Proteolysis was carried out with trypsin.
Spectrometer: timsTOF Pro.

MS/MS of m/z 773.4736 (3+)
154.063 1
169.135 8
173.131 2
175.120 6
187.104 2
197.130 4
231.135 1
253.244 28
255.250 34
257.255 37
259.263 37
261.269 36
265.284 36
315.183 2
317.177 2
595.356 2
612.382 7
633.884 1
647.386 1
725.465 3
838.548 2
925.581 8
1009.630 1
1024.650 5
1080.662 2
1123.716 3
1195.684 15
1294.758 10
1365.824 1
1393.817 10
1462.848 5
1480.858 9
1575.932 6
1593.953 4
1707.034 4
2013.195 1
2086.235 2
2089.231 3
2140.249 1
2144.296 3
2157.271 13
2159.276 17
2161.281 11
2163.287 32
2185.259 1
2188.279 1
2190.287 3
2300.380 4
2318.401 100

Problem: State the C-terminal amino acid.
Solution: That is arginine (R).

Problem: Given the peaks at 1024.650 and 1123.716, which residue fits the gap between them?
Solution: Gap: 99.066 | Match: valine (V) | Residue mass: 99.068

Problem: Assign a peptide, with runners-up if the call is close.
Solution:
  [+304.2071]-K[+304.2071]GQSADVVSIIPVLQR - confident, 99%

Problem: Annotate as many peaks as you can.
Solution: 175.120: y1, 595.356: y5-NH3, 612.382: y5, 725.465: y6, 838.548: y7, 925.581: y8, 1009.630: b4, 1024.650: y9, 1080.662: b5, 1123.716: y10, 1195.684: b6, 1294.758: b7, 1365.824: a8, 1393.817: b8, 1462.848: b9-H2O, 1480.858: b9, 1575.932: b10-H2O, 1593.953: b10, 1707.034: b11, 2144.296: b15, 2318.401: p